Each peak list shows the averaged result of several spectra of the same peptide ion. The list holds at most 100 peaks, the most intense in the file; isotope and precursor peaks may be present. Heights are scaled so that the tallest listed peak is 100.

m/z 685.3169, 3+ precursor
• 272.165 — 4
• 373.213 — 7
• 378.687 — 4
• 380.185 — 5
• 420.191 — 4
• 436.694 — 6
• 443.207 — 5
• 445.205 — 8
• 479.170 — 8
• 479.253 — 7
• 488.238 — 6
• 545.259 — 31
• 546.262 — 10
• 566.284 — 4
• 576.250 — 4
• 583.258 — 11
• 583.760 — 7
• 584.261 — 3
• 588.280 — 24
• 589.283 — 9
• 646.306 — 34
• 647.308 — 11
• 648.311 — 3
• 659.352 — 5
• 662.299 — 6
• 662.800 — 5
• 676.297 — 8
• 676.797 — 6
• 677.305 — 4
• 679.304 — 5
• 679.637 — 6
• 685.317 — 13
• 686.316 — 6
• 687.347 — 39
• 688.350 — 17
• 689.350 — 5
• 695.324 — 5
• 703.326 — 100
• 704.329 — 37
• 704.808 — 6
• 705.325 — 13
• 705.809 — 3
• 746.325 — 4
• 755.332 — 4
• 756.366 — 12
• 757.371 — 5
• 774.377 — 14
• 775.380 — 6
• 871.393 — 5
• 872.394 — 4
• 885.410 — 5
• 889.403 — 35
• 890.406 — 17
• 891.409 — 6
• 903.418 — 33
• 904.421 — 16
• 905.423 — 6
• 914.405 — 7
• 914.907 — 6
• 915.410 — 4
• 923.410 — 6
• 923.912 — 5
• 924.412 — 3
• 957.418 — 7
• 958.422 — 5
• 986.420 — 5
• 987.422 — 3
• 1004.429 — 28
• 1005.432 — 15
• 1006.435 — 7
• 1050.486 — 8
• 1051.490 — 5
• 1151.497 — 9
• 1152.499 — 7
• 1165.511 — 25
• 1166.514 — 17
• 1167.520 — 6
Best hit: AHPGGPAVSEFDWGTGDTPR
Estimated confidence: 99%
Alternative assignments: none
Mods: none
Elemental formula: C90H128N26O30
Calculated mass: 2052.9290 Da
Peak identities:
272.17: y2
373.21: y3
378.69: b9-H2O 2+
380.19: internal-PGGPA
420.19: b5
436.69: y8-NH3 2+
443.21: b10-H2O 2+
445.21: y8 2+
479.17: internal-SEFD
479.25: internal-PGGPAV
488.24: y4
545.26: y5
546.26: y5 isotope
576.25: y10 2+
583.26: b12 2+
583.76: b12 2+ isotope
584.26: b12 2+ 2nd isotope
588.28: b7
589.28: b7 isotope
646.31: y6
647.31: y6 isotope
648.31: y6 2nd isotope
659.35: a8
676.30: b13 2+
676.80: b13 2+ isotope
677.31: b13 2+ 2nd isotope
679.30: precursor-H2O 3+
679.64: precursor-H2O 3+ isotope
685.32: precursor 3+
687.35: b8
688.35: b8 isotope
689.35: b8 2nd isotope
703.33: y7
704.33: y7 isotope
704.81: b14 2+
705.33: y7 2nd isotope
746.33: b15-H2O 2+
755.33: b15 2+
756.37: b9-H2O
757.37: b9-H2O isotope
774.38: b9
775.38: b9 isotope
871.39: y8-H2O
872.39: y8-H2O isotope
885.41: b10-H2O
889.40: y8
890.41: y8 isotope
891.41: y8 2nd isotope
903.42: b10
904.42: b10 isotope
905.42: b10 2nd isotope
914.41: y18-H2O 2+
914.91: y18-H2O 2+ isotope
915.41: y18-H2O 2+ 2nd isotope
923.41: y18 2+
923.91: y18 2+ isotope
924.41: y18 2+ 2nd isotope
986.42: y9-H2O
987.42: y9-H2O isotope
1004.43: y9
1005.43: y9 isotope
1006.44: y9 2nd isotope
1050.49: b11
1051.49: b11 isotope
1151.50: y10
1152.50: y10 isotope
1165.51: b12
1166.51: b12 isotope
1167.52: b12 2nd isotope

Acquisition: The sample material stems from Zea mays. Note that fragmentation was by CID.